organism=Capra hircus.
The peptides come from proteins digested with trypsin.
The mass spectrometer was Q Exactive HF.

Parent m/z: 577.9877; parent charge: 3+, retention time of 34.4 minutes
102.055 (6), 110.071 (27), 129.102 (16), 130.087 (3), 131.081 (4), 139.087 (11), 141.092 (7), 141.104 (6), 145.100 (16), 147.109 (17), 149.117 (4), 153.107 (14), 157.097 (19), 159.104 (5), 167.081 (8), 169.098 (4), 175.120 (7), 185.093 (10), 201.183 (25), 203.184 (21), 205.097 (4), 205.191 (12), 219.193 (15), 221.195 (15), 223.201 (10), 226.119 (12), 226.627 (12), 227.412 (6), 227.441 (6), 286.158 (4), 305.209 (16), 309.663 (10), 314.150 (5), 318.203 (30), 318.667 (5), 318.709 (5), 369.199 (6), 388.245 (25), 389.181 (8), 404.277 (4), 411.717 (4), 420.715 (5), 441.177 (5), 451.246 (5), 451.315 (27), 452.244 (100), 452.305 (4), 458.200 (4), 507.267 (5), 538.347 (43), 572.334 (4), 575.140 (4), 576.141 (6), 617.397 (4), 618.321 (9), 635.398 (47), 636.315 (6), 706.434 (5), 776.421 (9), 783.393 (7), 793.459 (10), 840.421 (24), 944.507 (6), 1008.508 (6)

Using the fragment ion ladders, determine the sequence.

The precursor m/z of 577.9877 at charge 3+ translates to a neutral mass of 1730.941 Da.

In the y series, reading runs from the C-terminus and begins at water plus a proton (19.018):
y1 451.315: +432.297 = K(+304.21)
y2 538.347: +87.032 = S
y3 635.398: +97.051 = P
y4 706.434: +71.036 = A
y5 793.459: +87.025 = S
Gap between the last y ion and the whole peptide (MH+): 938.49 = a gap (residues unknown)

b fragments, read from the N-terminus, starting with one proton (1.007):
b1 452.244: +451.237 = M(+15.99) with the terminal +304.21
b? 783.393: +331.149 = a gap (residues unknown)
b? 840.421: +57.028 = G

b 840.421 plus y 793.459 differs from the neutral mass plus two protons by 99.08 = V

Result: [iTRAQ8plex]-M[Oxidation]{331.149}GVSAPSK[iTRAQ8plex], incomplete where a mass is shown.

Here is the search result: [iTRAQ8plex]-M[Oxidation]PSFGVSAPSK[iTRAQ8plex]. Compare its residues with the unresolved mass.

331.149: PSF, 331.153 by calculation
Whole peptide: calculated 1730.949 Da, measured 1730.941.

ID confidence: very strong, 99%
Fragment assignments:
- y1, 451.32
- y2, 538.35
- y3, 635.40
- y3++, 318.20
- y4, 706.43
- y5, 793.46
- b1, 452.24
- b4, 783.39
- b5, 840.42
- b3-CH4SO, 572.33
- b3-H2O, 618.32
- b5-CH4SO, 776.42
- b7-H2O, 1008.51
- int PSFG, 389.18
- intact tag, 305.21